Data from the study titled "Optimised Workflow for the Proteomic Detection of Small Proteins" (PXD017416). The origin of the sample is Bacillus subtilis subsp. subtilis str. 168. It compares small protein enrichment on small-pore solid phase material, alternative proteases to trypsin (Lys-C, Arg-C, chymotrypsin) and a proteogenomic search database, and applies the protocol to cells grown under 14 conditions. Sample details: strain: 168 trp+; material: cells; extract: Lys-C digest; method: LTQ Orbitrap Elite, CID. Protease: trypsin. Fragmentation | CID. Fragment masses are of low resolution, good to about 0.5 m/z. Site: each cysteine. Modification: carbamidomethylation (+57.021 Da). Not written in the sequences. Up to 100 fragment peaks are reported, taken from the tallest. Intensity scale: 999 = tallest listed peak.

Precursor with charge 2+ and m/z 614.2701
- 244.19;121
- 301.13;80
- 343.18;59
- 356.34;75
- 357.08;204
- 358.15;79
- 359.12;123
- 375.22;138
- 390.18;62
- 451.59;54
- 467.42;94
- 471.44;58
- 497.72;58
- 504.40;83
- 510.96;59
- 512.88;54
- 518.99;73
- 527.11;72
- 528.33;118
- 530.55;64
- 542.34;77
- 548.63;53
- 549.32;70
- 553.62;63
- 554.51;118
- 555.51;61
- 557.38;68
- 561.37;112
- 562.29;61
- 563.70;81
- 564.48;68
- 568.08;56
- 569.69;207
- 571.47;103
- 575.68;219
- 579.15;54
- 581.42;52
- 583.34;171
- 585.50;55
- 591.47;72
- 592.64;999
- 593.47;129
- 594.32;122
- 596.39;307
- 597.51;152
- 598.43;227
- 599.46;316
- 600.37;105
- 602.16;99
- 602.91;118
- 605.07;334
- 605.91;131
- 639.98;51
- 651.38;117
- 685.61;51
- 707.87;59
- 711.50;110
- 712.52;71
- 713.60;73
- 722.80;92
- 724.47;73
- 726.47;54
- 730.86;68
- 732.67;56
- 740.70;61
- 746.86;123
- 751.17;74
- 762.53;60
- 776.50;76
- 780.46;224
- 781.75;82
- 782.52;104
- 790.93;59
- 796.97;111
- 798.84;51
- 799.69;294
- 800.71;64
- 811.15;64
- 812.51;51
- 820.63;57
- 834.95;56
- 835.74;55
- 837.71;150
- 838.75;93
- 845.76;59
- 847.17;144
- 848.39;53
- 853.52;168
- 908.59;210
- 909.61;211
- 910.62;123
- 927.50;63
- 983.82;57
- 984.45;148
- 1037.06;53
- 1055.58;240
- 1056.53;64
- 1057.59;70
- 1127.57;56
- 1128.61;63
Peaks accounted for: 375.22 is y3+ | 504.40 is y4+ | 651.38 is y5+ | 780.46 is y6+ | 927.50 is y7+ | 1055.58 is y9+ | 528.33 is y9++ | 301.13 is b3+ | 724.47 is b6+ | 853.52 is b7+ | 549.32 is a5+ | 244.19 is b2+ or y2+ | 984.45 is b8+ or y8+ | 605.07 is prec-H2O++ | 1056.53 is y9+ iso1
Assignment: [Carbamyl]-EAGFEFEMPK
Confidence: 90%
Formula: C55H78N12O18S
Theoretical neutral mass: 1226.5278 Da
Explained intensity: 18%
Bonds covered: 6 of 9
Protein: Putative aspartate aminotransferase YhdR (yhdR, O07587)
Neutral mass: 1226.526 Da
Order not shown by the fragments: A2-G3, M8-K10